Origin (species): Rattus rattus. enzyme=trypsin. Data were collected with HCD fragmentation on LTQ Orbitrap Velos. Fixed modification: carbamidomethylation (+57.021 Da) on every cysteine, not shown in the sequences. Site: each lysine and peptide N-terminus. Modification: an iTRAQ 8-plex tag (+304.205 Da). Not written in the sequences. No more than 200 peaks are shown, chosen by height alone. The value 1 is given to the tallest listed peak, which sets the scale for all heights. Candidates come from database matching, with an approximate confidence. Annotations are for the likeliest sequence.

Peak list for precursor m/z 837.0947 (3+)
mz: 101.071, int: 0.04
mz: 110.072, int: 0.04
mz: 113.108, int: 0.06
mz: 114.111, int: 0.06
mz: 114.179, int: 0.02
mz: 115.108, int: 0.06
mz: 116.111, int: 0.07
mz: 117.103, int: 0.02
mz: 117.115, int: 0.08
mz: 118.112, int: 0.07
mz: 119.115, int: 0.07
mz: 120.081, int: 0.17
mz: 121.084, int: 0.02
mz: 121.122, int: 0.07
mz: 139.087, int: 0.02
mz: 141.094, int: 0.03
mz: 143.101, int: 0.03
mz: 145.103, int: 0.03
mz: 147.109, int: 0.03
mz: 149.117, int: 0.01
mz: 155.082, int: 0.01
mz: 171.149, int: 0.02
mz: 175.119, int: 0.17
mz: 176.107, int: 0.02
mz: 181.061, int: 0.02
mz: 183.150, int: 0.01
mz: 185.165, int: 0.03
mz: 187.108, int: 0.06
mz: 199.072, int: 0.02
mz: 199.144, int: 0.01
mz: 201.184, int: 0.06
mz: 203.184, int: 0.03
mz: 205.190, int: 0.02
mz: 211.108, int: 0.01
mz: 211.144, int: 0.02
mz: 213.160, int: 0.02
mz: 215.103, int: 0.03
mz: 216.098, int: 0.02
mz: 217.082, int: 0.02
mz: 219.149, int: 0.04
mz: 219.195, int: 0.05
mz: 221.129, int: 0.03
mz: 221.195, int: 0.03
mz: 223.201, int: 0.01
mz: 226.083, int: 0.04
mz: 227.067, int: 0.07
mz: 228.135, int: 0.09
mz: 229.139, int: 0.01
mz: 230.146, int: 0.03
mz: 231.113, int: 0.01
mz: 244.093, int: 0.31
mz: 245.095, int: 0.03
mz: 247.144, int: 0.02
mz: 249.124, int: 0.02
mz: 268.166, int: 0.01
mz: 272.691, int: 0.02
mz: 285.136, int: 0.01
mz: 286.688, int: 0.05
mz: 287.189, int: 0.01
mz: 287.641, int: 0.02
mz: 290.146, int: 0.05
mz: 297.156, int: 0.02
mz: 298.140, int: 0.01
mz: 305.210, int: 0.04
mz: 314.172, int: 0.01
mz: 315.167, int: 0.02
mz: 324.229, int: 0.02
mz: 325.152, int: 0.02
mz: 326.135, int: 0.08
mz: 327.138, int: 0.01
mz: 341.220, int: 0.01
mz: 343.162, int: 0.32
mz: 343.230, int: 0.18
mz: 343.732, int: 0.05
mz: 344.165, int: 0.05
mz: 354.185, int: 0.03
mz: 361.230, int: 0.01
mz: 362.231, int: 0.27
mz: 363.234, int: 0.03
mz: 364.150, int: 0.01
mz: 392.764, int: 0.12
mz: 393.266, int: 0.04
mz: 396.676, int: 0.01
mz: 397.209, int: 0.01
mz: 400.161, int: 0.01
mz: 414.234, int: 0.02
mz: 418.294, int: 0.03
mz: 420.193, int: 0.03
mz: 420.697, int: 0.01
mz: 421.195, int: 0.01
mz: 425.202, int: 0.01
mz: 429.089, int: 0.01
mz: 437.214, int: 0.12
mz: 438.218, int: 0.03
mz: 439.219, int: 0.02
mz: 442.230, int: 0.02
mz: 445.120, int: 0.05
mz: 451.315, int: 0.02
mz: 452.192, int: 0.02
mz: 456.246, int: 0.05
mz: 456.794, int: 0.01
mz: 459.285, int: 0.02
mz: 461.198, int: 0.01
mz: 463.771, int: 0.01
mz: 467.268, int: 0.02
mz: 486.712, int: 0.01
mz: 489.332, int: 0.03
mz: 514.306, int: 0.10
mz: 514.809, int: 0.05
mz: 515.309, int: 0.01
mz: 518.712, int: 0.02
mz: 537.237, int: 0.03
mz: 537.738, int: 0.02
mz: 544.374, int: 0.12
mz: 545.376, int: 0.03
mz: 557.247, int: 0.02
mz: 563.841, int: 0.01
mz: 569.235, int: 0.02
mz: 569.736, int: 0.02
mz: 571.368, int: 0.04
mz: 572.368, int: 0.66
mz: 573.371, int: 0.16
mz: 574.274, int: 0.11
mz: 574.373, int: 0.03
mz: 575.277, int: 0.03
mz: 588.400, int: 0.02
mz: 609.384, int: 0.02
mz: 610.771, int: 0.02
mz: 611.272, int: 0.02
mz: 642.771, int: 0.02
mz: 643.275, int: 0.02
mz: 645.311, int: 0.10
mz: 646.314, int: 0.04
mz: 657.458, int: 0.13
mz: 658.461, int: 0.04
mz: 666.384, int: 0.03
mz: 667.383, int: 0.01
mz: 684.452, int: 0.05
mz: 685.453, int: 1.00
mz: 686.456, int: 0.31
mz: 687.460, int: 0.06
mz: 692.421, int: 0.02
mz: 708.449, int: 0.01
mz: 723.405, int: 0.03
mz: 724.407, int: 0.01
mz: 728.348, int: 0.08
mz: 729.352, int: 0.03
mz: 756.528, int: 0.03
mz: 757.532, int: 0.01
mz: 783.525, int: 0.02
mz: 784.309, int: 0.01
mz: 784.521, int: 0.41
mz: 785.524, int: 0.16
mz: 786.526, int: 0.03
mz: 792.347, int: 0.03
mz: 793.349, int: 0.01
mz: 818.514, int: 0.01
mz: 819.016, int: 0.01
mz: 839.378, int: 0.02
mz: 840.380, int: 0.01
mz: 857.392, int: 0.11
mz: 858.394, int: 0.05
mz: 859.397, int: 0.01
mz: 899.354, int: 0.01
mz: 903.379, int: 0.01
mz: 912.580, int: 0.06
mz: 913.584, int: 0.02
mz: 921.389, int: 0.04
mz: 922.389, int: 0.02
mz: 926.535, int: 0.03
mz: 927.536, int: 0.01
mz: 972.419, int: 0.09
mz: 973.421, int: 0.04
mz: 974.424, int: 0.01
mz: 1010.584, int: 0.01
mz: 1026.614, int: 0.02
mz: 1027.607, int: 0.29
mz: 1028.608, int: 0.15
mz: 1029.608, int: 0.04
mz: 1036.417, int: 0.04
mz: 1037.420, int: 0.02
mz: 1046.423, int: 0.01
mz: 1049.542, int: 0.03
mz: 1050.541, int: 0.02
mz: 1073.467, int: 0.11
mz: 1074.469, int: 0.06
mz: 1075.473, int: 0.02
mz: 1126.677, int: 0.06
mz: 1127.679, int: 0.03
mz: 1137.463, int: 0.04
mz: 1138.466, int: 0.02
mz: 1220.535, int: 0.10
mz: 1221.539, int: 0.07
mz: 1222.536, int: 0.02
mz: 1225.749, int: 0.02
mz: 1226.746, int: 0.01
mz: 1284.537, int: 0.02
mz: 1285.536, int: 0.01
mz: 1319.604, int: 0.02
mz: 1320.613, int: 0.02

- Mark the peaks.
  y1 +R: 175.12
y2 +D: 290.15
y3 +F: 437.21
y4 +H: 574.27
y4++: 287.64
y5 +A: 645.31
y6 +M(+15.99): 792.35
y6++: 396.68
y7 +E: 921.39
y7++: 461.20
y8 +D: 1036.42
y8++: 518.71
y9 +T: 1137.46
y9++: 569.24
y10 +F: 1284.54
y10++: 642.77
b1 +G: 362.23
b2 +P: 459.29
b3 +L: 572.37
b4 +L: 685.45
b5 +V: 784.52
b6 +Q: 912.58
b7 +D: 1027.61
b8 +V: 1126.68
b9 +V: 1225.75
y4-NH3: 557.25
y6-CH4SO: 728.35
y7-CH4SO: 857.39
y7-H2O: 903.38
y7-H2O++: 452.19
y8-CH4SO: 972.42
y8-CH4SO++: 486.71
y9-CH4SO: 1073.47
y9-CH4SO++: 537.24
y10-CH4SO: 1220.54
y10-CH4SO++: 610.77
y11-CH4SO: 1319.60
b7-NH3: 1010.58
a3: 544.37
a4: 657.46
a5: 756.53
internal VV-CO: 171.15
internal PL-CO: 183.15
internal LV-CO: 185.17
internal DV-CO: 187.11
internal TD-H2O: 199.07
internal VV: 199.14
internal PL: 211.14
internal LV: 213.16
internal DV: 215.10
internal QD-CO: 216.10
internal TD: 217.08
internal VF-CO: 219.15
internal FT-CO: 221.13
internal VQ: 228.14
internal FT-H2O: 231.11
internal QD: 244.09
internal VF: 247.14
internal FT: 249.12
internal HF: 285.14
internal DVV: 314.17
internal PLL: 324.23
internal LVQ: 341.22
internal VQD: 343.16
internal FTD: 364.15
internal HFD: 400.16
internal VQDV: 442.23
internal LVQD: 456.25
internal PLLVQD: 666.38
imm(Q): 101.07
imm(H): 110.07
whole tag: 305.21
reporter ion: 113.11
reporter ion: 114.11
reporter ion: 115.11
reporter ion: 116.11
reporter ion: 117.10
reporter ion: 117.12
reporter ion: 118.11
reporter ion: 119.12
reporter ion: 121.12
internal VQ isotope: 229.14
internal QD isotope: 245.10
internal VQD isotope: 344.17
b1 isotope: 363.23
y3 isotope: 438.22
y9-CH4SO++ isotope: 537.74
a3 isotope: 545.38
y9++ isotope: 569.74
b3 isotope: 573.37
b3 2nd isotope: 574.37
y4 isotope: 575.28
y10-CH4SO++ isotope: 611.27
y10++ isotope: 643.28
y5 isotope: 646.31
a4 isotope: 658.46
internal PLLVQD isotope: 667.38
b4 isotope: 686.46
b4 2nd isotope: 687.46
y6-CH4SO isotope: 729.35
a5 isotope: 757.53
b5 isotope: 785.52
b5 2nd isotope: 786.53
y6 isotope: 793.35
y7-CH4SO isotope: 858.39
y7-CH4SO 2nd isotope: 859.40
b6 isotope: 913.58
y7 isotope: 922.39
y8-CH4SO isotope: 973.42
y8-CH4SO 2nd isotope: 974.42
b7 isotope: 1028.61
b7 2nd isotope: 1029.61
y8 isotope: 1037.42
y9-CH4SO isotope: 1074.47
y9-CH4SO 2nd isotope: 1075.47
b8 isotope: 1127.68
y9 isotope: 1138.47
y10-CH4SO isotope: 1221.54
y10-CH4SO 2nd isotope: 1222.54
b9 isotope: 1226.75
y10 isotope: 1285.54
y11-CH4SO isotope: 1320.61

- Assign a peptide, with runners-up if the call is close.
  GPLLVQDVVFTDEM(+15.99)AHFDR
Match confidence: very high
Runners-up: none in contention

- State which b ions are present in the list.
  b1, b2, b3, b4, b5, b6, b7, b8 and b9.

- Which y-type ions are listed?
  y1, y2, y3, y4, y5, y6, y7, y8, y9 and y10.

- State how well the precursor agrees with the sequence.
  Theoretical m/z 837.0948; mass error -0.1 ppm.